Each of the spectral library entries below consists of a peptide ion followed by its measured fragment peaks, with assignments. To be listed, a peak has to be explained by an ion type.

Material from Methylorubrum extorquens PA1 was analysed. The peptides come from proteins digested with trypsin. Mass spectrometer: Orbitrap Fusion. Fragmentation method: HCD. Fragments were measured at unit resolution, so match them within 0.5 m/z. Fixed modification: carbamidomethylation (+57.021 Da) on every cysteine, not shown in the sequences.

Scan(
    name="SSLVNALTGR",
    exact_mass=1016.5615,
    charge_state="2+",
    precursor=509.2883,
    moz=[147.1,175.2,215.2,270.1,288.1,446.3,500.7,517.6,631.4,730.6],
    rel=[11,16,15,14,36,10,100,10,32,12],
    label=["a2","y1 or b2","y2-NH3","b3-H2O","b3","y4","precursor-H2O++","y5","y6","y7"]
)
Certainty: confident

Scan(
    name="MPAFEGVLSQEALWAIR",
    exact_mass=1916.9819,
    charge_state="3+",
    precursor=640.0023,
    moz=[159.1,175.1,201.2,288.1,359.2,447.1,545.4,546.3,595.4,633.3,658.4,659.5,714.4,729.6,730.5,732.4,733.4,845.5,858.6,859.6,914.5,986.6],
    rel=[17,23,9,27,57,11,100,19,28,17,78,12,21,58,22,54,11,40,54,10,10,14],
    label=["imm W","y1","a2","y2","y3","b4","y4","y4 iso1","b11++","b6","y5","y5 iso1","b7-H2O","y6","y6 iso1","b7","b7 iso1","b8 or y15++","y7","y7 iso1","b9-H2O","y8"]
)
Certainty: confident

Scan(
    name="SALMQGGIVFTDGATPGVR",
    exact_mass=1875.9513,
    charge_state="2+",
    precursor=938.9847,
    moz=[175.1,272.1,428.3,627.2,645.4,657.4,729.1,772.5,839.5,873.6,874.6,930.4,1020.7,1021.7,1119.7,1120.6,1289.8,1346.7,1347.8,1474.9],
    rel=[19,82,70,23,17,51,21,35,20,77,18,31,78,35,100,31,17,36,16,15],
    label=["y1","b3","y4","b7-H2O","b7","y7","y15-H2O++","y8","b9-H2O","y9","y9 iso1","precursor-H2O++","y10","y10 iso1","y11","y11 iso1","y13","y14","y14 iso1","y15"]
)
Certainty: confident